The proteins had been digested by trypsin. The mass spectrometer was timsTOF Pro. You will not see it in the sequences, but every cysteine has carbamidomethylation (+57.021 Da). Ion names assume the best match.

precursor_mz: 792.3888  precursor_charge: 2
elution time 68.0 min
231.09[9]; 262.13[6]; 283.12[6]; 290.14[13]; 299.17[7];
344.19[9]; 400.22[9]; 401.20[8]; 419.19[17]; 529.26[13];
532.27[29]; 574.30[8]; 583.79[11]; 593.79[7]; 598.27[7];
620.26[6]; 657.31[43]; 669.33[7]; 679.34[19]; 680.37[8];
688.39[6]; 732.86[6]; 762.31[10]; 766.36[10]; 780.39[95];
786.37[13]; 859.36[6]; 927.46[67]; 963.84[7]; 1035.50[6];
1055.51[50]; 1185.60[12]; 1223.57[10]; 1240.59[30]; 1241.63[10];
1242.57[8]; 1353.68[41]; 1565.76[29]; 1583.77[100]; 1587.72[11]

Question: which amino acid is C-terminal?
R = arginine.

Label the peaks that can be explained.
ion	m/z
y(2)+ +DR	290.14
y(3)+ +E	419.19
y(4)+ +I	532.27
y(5)+ +F	679.34
y(6)+ +T	780.39
y(7)+ +F	927.46
y(8)+ +Q	1055.51
y(10)+ +GQ	1240.59
y(11)+ +I	1353.68
b(3)+ +TEI	344.19
b(4)+ +G	401.20
b(5)+ +Q	529.26
b(6)+ +Q	657.31
y(10)-NH3+	1223.57
y(12)-H2O++	732.86
b(7)-H2O+	786.37
precursor+	1583.77
int IGQ	299.17

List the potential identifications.
TEIGQQFTFIEDR (0.99)